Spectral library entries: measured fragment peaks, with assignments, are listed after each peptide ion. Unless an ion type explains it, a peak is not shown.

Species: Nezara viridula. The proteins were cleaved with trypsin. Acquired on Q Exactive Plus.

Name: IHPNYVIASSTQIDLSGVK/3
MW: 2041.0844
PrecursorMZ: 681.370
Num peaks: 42
147.113 123 y_1
159.076 66 int(AS)
161.092 34 int(ST-28)
171.077 52 int(ST-18)
185.128 62 int(IA)
189.087 34 int(ST)
212.103 186 int(PN)
223.155 73 a_2
230.113 143 int(TQ)
251.150 514 b_2
303.202 139 y_3
362.692 250 b_6(2+)
375.167 368 int(PNY)
390.235 275 y_4
419.234 193 b_7(2+)
421.244 125 y_8-18(2+)
446.240 97 b_8-17(2+)
454.754 122 b_8(2+)
474.235 351 int(PNYV)
498.271 64 b_9(2+)
503.319 238 y_5
515.282 56 y_10-18(2+)
587.320 158 int(PNYVI)
618.345 585 y_6
625.310 503 b_5
658.354 110 int(PNYVIA)
696.378 75 a_6
724.378 999 b_6
731.430 821 y_7
837.461 546 b_7
841.479 55 y_8-18
842.468 185 y_8-17
859.486 392 y_8
908.501 274 b_8
960.535 359 y_9
995.533 138 b_9
1047.563 296 y_10
1064.555 86 b_10-18
1134.604 336 y_11
1187.627 58 y_12-18
1205.639 245 y_12
1318.716 77 y_13
Chance of being right: 99%

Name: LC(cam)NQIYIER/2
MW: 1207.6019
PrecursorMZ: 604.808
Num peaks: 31
84.045 27 immonium E-18
86.097 934 immonium L/I
87.056 98 immonium N
101.071 23 immonium Q
102.055 77 immonium E
133.043 93 immonium C(cam)
136.076 270 immonium Y
175.119 278 y_1
243.108 75 int(NQ)
246.127 204 a_2
274.122 441 b_2
275.081 67 int(C(cam)N)
304.160 140 y_2
356.194 44 int(NQI)
403.139 114 int(C(cam)NQ)
417.244 199 y_3
499.193 22 b_4-17
516.223 123 b_4
539.753 45 y_8-17(2+)
540.255 58 y_8-17(2+) 13C
548.266 106 y_8(2+)
580.308 676 y_4
629.305 22 b_5
693.392 443 y_5
803.443 21 y_6-18
804.422 48 y_6-17
821.450 276 y_6
918.470 95 y_7-17
935.493 999 y_7
1078.494 52 y_8-17
1095.524 140 y_8
Chance of being right: 99%